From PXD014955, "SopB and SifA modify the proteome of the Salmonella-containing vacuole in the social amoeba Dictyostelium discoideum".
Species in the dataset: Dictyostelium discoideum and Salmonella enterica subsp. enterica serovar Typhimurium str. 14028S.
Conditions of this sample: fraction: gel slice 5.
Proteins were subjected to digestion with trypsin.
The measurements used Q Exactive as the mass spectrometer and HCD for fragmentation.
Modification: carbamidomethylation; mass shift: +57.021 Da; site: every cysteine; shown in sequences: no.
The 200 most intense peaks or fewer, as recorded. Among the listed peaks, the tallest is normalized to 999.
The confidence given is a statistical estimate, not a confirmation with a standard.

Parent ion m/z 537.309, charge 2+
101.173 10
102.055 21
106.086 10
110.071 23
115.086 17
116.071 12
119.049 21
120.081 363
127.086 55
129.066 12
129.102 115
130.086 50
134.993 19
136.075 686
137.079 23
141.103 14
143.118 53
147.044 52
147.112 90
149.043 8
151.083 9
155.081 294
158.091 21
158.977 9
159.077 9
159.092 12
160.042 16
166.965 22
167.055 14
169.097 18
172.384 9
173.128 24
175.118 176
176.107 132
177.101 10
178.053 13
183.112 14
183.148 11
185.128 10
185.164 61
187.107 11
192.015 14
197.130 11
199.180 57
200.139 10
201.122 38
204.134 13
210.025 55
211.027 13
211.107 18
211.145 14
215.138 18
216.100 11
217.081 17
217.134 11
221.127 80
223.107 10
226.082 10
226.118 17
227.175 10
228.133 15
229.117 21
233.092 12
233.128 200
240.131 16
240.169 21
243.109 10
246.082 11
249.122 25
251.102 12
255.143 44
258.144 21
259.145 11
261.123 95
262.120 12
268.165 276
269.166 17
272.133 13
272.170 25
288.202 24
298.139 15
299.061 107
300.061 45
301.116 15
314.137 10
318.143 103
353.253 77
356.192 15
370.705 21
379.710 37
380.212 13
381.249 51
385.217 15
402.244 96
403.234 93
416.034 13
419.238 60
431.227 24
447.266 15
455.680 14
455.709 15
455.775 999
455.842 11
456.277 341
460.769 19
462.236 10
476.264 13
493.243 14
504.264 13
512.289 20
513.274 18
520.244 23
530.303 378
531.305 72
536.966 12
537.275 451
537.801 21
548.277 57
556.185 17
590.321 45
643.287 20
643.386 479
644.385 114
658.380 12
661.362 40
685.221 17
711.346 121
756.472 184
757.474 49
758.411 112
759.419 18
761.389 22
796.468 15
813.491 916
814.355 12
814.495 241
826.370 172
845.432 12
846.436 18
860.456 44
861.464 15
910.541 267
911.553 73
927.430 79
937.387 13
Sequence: YPGLIQNIR (secure)
Modified residues: none; Calculated monoisotopic mass: 1072.6029 Da; Cleavages seen: 8 of 8; Protein match: 4-aminobutyrate aminotransferase (gabT, Q55FI1); Location: 419-427; Measured neutral mass: 1072.603 Da
Fragment ions:
internal-PG-CO: 127.09
Y immonium: 136.08
Y immonium isotope: 137.08
internal-PG: 155.08
y1-NH3: 158.09
y1: 175.12
internal-LI-CO: 199.18
internal-NI-CO: 200.14
internal-LI: 227.18
internal-NI: 228.13
a2: 233.13
b2-H2O: 243.11
b2: 261.12
internal-PGL: 268.17
internal-PGL isotope: 269.17
y2: 288.20
b3: 318.14
internal-IQN: 356.19
internal-PGLI: 381.25
y3-NH3: 385.22
y3: 402.24
a4: 403.23
b4: 431.23
y8-NH3²⁺: 447.27
y8²⁺: 455.78
y8²⁺ isotope: 456.28
y4-H2O: 512.29
y4-NH3: 513.27
y4: 530.30
y4 isotope: 531.31
y5: 643.39
y5 isotope: 644.39
y6: 756.47
y6 isotope: 757.47
y7-NH3: 796.47
y7: 813.49
y7 isotope: 814.50
y8: 910.54
y8 isotope: 911.55